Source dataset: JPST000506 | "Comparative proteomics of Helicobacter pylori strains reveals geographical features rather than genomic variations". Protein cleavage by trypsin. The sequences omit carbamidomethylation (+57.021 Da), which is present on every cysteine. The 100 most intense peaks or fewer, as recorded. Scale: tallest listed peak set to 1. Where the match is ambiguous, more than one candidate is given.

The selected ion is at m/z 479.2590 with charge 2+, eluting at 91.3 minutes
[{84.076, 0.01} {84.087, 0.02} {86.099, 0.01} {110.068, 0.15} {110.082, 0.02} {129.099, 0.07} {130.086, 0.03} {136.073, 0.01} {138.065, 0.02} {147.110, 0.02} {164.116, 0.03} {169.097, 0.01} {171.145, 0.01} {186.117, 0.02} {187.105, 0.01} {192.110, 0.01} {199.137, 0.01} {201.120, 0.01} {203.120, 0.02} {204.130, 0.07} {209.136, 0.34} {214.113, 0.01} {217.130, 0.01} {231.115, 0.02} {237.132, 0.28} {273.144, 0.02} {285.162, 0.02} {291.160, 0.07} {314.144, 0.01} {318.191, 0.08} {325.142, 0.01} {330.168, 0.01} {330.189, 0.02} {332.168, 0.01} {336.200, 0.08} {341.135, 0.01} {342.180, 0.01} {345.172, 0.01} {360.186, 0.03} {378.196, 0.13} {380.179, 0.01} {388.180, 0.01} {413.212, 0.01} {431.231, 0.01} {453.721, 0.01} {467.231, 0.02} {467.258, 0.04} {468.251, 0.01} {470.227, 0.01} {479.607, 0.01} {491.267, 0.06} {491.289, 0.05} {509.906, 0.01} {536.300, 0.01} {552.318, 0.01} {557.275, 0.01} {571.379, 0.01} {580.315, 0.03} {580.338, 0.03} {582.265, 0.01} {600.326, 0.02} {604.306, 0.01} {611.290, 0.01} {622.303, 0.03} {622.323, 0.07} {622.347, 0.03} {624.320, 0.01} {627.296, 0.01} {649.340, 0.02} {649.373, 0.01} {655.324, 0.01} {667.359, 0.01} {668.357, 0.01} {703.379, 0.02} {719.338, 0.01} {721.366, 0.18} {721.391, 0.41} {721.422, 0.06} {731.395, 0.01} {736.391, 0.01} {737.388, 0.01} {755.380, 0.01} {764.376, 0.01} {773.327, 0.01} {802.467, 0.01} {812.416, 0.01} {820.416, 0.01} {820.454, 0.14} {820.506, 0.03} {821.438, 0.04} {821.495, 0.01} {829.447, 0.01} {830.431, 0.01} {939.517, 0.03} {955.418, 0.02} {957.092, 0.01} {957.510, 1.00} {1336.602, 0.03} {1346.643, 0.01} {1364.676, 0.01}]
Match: HVVMISSGK (confidence 99%)
Mods: none | Formula: C41H72N12O12S | Share of listed intensity explained: 70% | Backbone bonds with an ion: 8 of 8 | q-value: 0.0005 | Stretches of unproven order: none
Assignments: imm(H) (110.068), y1-NH3 (130.086), y1 (147.110), y2-NH3 (187.105), IS internal (201.120), VM-CO internal (203.120), y2 (204.130), a2 (209.136), VM internal (231.115), b2 (237.132), y3 (291.160), b3-H2O (318.191), b3 (336.200), ISSG internal (345.172), y4-H2O (360.186), y4 (378.196), VMIS internal (431.231), y5 (491.289), b5 (580.338), y6-H2O (604.306), y6 (622.323), b6-H2O (649.340), b6 (667.359), b6+i (668.357), y7-H2O (703.379), y7 (721.391), b7-H2O (736.391), y8 (820.454), prec (957.510)